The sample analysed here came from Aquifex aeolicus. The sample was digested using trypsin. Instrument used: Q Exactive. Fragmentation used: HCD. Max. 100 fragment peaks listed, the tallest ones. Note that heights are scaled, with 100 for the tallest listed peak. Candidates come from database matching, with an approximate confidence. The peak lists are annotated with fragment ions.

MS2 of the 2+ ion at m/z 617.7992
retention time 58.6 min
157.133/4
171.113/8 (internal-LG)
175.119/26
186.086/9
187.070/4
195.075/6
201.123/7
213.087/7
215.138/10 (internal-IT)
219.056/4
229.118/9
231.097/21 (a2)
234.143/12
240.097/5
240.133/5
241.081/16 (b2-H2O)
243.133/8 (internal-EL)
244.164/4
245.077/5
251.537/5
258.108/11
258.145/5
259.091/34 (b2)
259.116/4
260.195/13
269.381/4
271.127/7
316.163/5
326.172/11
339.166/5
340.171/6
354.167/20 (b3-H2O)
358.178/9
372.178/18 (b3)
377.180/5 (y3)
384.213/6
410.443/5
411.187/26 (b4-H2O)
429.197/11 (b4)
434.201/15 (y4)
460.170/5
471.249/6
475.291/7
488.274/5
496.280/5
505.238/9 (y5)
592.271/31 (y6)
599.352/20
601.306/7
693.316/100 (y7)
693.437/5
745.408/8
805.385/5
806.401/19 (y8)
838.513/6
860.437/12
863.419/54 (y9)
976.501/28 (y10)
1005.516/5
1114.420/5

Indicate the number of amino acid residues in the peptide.
Its length is 12 residues.

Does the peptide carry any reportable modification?
None.

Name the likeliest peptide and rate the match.
- EELGITSAGSRD (firm)

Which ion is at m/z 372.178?
m/z 372.178 is b3: the first 3 residues (EEL), charge 1+.

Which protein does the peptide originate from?
Uncharacterized protein (aq_1740, O67626), residues 161 to 172.

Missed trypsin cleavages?
Cleavage was missed after R11, for a total of 1.

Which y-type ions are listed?
y3, y4, y5, y6, y7, y8, y9 and y10.